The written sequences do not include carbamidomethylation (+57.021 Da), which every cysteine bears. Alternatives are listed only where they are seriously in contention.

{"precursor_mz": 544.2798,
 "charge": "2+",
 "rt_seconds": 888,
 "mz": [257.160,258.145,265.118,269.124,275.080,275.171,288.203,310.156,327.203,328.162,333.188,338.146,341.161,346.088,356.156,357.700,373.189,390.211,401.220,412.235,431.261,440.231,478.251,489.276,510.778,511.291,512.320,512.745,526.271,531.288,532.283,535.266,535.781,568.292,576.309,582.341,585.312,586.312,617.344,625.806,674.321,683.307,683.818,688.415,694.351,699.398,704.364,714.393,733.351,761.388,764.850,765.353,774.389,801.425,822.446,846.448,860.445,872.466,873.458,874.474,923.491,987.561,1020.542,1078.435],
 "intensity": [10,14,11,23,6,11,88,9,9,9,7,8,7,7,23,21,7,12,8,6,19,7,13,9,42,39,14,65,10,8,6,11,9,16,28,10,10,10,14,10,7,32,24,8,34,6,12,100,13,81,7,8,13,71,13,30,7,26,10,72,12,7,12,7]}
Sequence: GGTASPWGVQK 99%
Theoretical neutral mass: 1086.5458 Da | Explained intensity: 30% | Bond coverage: 6 of 10 | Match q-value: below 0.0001 | Order not fixed by the main ion series: G1-T3, G8-V9, Q10-K11
Fragment assignments: {"y2-18": 257.160, "y2-17": 258.145, "b4-18": 269.124, "y2": 275.171, "int PWG": 341.161, "b5-18": 356.156, "y6(2+)": 357.700, "y7(2+)": 401.220, "y4": 431.261, "int PWGV": 440.231, "y9-18(2+)": 478.251, "int PWGVQ": 568.292, "y5": 617.344, "y6": 714.393, "y7": 801.425, "y8": 872.466}
Probable co-eluting peptide: TYDDDPTKYQDLR/3 at m/z 543.92, with b2 265.118, y2 288.203, y4 531.288, y5 694.351, y6 822.446, y7 923.491, y8 1020.542

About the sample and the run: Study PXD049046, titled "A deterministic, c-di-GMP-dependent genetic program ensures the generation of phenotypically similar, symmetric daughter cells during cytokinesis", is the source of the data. Sample origin: Myxococcus xanthus. Sample conditions: material: cells; treatment: biotin 100 µM and cephalexin 35 µg/ml; time: 4 h; medium: 1% CTT liquid medium; extract: streptavidin enrichment of biotinylated proteins, on-bead tryptic digest. The peptides result from digestion with trypsin. Instrument: Orbitrap Exploris 480; fragmentation: HCD.